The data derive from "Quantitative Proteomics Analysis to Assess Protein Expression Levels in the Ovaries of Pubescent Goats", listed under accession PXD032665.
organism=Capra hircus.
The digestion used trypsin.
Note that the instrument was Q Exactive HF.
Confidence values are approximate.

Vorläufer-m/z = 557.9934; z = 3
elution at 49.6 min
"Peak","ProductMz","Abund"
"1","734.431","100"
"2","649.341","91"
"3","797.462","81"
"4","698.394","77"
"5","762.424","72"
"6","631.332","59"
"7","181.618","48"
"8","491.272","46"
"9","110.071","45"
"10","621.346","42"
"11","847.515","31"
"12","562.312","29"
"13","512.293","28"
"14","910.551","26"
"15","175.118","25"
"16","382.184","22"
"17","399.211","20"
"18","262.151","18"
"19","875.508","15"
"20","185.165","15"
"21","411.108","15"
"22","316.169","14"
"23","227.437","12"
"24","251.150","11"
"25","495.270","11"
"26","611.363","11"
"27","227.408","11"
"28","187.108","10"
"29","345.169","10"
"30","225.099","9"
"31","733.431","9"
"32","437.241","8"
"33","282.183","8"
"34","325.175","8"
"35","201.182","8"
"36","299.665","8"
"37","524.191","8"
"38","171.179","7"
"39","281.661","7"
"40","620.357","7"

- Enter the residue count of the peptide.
  12 residues long.

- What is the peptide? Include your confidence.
  [iTRAQ8plex]-E[Carbamidomethyl]ASIIVSVLHSR
Chance of being right: 0.90
Also possible: nothing close

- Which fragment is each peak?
  a4 734.431, b3 649.341, y7 797.462, y6 698.394, b4 762.424, b3-H2O 631.332, b1 491.272, imm. H 110.071, a3 621.346, a5 847.515, b2 562.312, y4 512.293, y8 910.551, y1 175.118, y3-NH3 382.184, y3 399.211, y2 262.151, b5 875.508, LH internal 251.150, y4-NH3 495.270, y5 611.363, VS internal 187.108, HS internal 225.099

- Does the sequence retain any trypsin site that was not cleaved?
  None were missed.

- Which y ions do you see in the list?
  y1, y2, y3, y4, y5, y6, y7 and y8.